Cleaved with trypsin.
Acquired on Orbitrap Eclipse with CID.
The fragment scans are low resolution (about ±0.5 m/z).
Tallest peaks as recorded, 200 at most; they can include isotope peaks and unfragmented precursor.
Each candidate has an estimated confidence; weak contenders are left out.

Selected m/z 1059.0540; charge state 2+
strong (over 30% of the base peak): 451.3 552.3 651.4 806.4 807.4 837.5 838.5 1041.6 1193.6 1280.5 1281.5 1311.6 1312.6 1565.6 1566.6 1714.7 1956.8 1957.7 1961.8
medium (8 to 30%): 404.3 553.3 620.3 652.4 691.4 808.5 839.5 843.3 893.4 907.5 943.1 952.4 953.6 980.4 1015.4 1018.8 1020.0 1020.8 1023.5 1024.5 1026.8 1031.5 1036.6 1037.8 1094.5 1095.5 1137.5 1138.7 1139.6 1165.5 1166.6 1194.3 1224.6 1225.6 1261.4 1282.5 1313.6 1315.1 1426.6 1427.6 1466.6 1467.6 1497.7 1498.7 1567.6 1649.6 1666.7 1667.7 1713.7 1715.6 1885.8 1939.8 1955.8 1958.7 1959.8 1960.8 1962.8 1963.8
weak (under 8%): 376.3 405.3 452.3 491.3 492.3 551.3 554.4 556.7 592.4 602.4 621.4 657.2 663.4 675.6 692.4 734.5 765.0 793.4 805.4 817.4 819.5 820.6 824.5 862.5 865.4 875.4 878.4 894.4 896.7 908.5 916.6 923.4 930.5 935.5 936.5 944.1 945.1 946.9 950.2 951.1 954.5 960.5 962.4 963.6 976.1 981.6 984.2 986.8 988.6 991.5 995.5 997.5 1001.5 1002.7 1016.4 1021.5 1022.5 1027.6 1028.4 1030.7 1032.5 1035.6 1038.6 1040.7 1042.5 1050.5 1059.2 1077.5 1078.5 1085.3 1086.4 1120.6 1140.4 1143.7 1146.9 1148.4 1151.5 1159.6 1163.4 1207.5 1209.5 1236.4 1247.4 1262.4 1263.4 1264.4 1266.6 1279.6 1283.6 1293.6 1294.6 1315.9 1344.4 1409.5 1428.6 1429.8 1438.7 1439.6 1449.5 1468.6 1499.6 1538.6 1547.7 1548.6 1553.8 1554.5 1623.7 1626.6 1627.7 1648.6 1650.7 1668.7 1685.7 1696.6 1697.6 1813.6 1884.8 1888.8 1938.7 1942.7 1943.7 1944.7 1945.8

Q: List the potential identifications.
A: [TMTpro]-VSEADSSNADWVTK[TMTpro]
Confidence in the match: 0.99
Next best: none in contention

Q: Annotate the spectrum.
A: a1 = 376.3, b1 = 404.3, b1+i = 405.3, y1 = 451.3, y1+i = 452.3, b2 = 491.3, b2+i = 492.3, y2 = 552.3, y2+i = 553.3, a3 = 592.4, b3-H2O = 602.4, b3 = 620.3, b3+i = 621.4, y3 = 651.4, y3+i = 652.4, a4 = 663.4, b4 = 691.4, b4+i = 692.4, b5 = 806.4, b5+i = 807.4, y4-H2O = 819.5, y4 = 837.5, y4+i = 838.5, a6 = 865.4, b6-H2O = 875.4, b6 = 893.4, y5-NH3 = 935.5, y5-NH3+i = 936.5, y5 = 952.4, y5+i = 953.6, b7-H2O = 962.4, b7 = 980.4, y6 = 1023.5, b8-NH3 = 1077.5, b8 = 1094.5, b8+i = 1095.5, y7-NH3 = 1120.6, y7 or a9 = 1137.5, b9 = 1165.5, b9+i = 1166.6, y8 = 1224.6, b10 = 1280.5, y9-H2O = 1293.6, y9 = 1311.6, y10 = 1426.6, a11 = 1438.7, b11 = 1466.6, y11 = 1497.7, b12-H2O = 1547.7, b12-NH3 = 1548.6, b12 = 1565.6, b13-H2O = 1648.6, b13 = 1666.7, y13 = 1713.7

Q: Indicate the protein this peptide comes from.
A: Complement factor B (CFB, P00751), residues 324 to 337.

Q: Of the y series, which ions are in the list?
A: y1, y2, y3, y4, y5, y6, y8, y9, y10, y11 and y13.